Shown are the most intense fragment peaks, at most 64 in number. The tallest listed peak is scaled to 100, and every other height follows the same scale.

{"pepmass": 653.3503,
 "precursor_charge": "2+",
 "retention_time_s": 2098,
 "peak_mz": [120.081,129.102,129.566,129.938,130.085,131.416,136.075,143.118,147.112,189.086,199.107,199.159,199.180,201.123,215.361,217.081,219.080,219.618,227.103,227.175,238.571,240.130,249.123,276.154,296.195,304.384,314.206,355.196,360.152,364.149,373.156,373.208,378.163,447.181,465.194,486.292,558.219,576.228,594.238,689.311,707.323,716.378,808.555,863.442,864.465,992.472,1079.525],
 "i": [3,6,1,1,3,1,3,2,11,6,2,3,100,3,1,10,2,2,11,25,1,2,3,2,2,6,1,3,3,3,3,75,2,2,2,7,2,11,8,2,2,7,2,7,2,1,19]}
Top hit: IISEFTEIPEK (very strong)
Mods: none
Elemental formula: C60H96N12O20
Calculated monoisotopic mass: 1304.6864 Da
Mass error: -0.3 ppm
Intensity explained: 84%
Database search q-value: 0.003
Observed mass: 1304.686 Da
Termini: one end was not made by the enzyme
Fragment matches: 199.180 = a2; 373.208 = y3; 227.175 = b2; 1079.525 = y9; 227.103 = PE internal; 147.112 = y1; 217.081 = SE internal; 716.378 = y6; 486.292 = y4; 863.442 = y7; 129.102 = y1-H2O; 189.086 = SE-CO internal; 130.085 = y1-NH3; 120.081 = F immonium; 360.152 = EFT-H2O internal; 201.123 = IS internal; 364.149 = SEF internal; 355.196 = y3-H2O; 249.123 = FT internal; 199.107 = PE-CO internal; 465.194 = SEFT internal; 276.154 = y2; 378.163 = EFT internal; 296.195 = b3-H2O; 314.206 = b3

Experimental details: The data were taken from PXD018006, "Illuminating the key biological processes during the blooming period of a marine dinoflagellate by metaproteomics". Source species: Prorocentrum donghaiense. Sample conditions: material: cells (field phytoplankton); setting: coastal sea, dinoflagellate bloom area; extract: tryptic peptides, high-pH reversed-phase fraction. Digested with trypsin. Instrument and fragmentation method: Q Exactive HF, HCD.